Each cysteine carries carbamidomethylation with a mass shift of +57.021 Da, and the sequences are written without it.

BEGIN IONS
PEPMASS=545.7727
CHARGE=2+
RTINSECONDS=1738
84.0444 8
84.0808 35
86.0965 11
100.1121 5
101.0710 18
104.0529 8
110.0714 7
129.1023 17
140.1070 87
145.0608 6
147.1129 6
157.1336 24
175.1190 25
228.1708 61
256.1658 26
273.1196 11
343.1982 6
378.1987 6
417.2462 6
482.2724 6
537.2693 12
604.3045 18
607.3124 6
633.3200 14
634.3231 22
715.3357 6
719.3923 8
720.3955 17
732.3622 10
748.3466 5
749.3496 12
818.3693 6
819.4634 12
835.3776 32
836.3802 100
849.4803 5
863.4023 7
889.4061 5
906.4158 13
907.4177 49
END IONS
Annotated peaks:
175.1190 → y1 +R
417.2462 → y3 +LE
633.3200 → y5 +SE
748.3466 → y6 +D
835.3776 → y7 +S
906.4158 → y8 +A
256.1658 → b2 +K(+56.03)A
343.1982 → b3 +S
157.1336 → a1
228.1708 → a2
84.0444 → imm E-18
86.0965 → imm L/I
What it could be: {"K(+56.03)ASDSELER": "90%"}
Modified residues: propionylation on K1; Molecular formula: C44H75N13O19; Monoisotopic mass: 1089.5302 Da; Precursor error: +0.6 ppm; Cleavages seen: 6 of 8; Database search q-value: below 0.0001; Protein: Plectin (PLEC, Q15149); Residues: 2037-2045; Precursor neutral mass: 1089.531 Da; Stretches of unproven order: S5-E6, L7-E8

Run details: Species listed for the study: Escherichia coli and Homo sapiens. Conditions of this sample: strain: A549; material: cells; treatment: 4% formaldehyde fixation; dose: 1 mM labeling reagent; time: 30 min labeling; medium: Ham's F-12K with 10% FBS. Digested with trypsin. The mass spectrometer used was Orbitrap Eclipse, with HCD as the fragmentation method.